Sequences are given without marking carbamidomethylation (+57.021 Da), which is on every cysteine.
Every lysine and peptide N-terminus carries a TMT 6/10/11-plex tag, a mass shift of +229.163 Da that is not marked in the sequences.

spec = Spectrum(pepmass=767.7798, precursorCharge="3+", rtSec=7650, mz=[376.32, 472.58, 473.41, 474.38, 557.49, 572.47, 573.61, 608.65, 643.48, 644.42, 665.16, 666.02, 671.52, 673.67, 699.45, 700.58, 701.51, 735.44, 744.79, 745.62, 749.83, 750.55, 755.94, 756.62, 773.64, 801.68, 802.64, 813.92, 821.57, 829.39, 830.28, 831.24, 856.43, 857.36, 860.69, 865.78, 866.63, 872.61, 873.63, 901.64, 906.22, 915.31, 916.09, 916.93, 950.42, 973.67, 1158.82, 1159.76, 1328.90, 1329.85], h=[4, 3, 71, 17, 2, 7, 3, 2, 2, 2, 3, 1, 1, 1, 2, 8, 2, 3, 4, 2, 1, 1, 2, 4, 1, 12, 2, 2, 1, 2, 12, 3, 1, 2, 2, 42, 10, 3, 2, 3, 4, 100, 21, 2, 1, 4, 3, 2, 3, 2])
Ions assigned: 376.32 = y1; 473.41 = y2; 474.38 = y2 13C; 557.49 = b3; 608.65 = b10++; 643.48 = y4; 700.58 = y5; 701.51 = y5 13C; 801.68 = b13++; 830.28 = b14++; 865.78 = b15++; 872.61 = b6; 873.63 = b6 13C; 906.22 = b16-H2O++; 915.31 = b16++; 1158.82 = b9; 1159.76 = b9 13C
Candidates, best first: {"LTLSEVTGQGLCIGAVPK": "very strong, 99%"}
Elemental formula: C96[13C]8H179N23[15N]2O30S | Calculated mass: 2300.3179 Da | Bonds covered: 9 of 17 | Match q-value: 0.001 | Observed mass: 2300.318 Da | Residues whose order the peaks leave open: L1-L3, S4-V6, T7-Q9, L11-I13

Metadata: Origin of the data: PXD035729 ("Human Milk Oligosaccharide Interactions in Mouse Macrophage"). Sample organism: Mus musculus. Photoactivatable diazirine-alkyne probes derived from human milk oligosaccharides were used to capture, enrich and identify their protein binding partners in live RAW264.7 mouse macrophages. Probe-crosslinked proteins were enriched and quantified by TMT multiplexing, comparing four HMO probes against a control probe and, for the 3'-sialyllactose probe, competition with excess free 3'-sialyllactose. Recorded for this sample: strain: RAW 264.7; material: macrophage cells; extract: streptavidin enrichment of probe-crosslinked proteins. The proteins had been digested by trypsin. MS/MS fragmentation: CID. Fragments were measured at unit resolution, so match them within 0.5 m/z.